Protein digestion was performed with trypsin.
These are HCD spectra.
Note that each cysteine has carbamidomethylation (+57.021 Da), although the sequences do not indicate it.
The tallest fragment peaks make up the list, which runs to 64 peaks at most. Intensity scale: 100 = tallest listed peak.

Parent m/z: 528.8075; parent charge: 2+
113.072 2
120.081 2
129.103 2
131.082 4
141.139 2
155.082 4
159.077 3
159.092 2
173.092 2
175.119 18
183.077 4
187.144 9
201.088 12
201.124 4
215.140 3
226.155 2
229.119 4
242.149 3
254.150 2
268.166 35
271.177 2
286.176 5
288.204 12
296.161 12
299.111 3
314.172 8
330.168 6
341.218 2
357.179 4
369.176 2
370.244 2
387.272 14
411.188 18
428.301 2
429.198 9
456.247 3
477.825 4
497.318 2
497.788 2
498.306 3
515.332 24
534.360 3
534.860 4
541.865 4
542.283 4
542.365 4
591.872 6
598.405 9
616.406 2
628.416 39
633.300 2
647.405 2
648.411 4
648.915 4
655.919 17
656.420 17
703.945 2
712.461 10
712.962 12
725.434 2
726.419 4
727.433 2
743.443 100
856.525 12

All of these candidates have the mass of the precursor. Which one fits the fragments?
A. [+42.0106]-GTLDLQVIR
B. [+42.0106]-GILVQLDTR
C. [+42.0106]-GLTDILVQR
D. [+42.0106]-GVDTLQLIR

[+42.0106]-GTLDLQVIR, labeled A. Matched b and y fragment ions: 11 for A, 1 for B, 7 for C and 2 for D.

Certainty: almost certain
Peak labels: y_1 = 175.119, y_2 = 288.204, y_3 = 387.272, y_4 = 515.332, y_5 = 628.416, y_6 = 743.443, y_7 = 856.525, b_2 = 201.088, b_3 = 314.172, b_4 = 429.198, b_5 = 542.283, y_2-NH3 = 271.177, y_3-NH3 = 370.244, y_4-H2O = 497.318, y_4-NH3 = 498.306, y_6-H2O = 725.434, y_6-NH3 = 726.419, b_2-H2O = 183.077, b_3-H2O = 296.161, b_4-H2O = 411.188, a_2 = 173.092, a_3 = 286.176, internal TL-CO = 187.144, internal LD-CO = 201.124, internal TL = 215.140, internal LD = 229.119, internal LQ = 242.149, internal TLD = 330.168, internal LQV = 341.218, internal DLQ = 357.179, internal DLQV = 456.247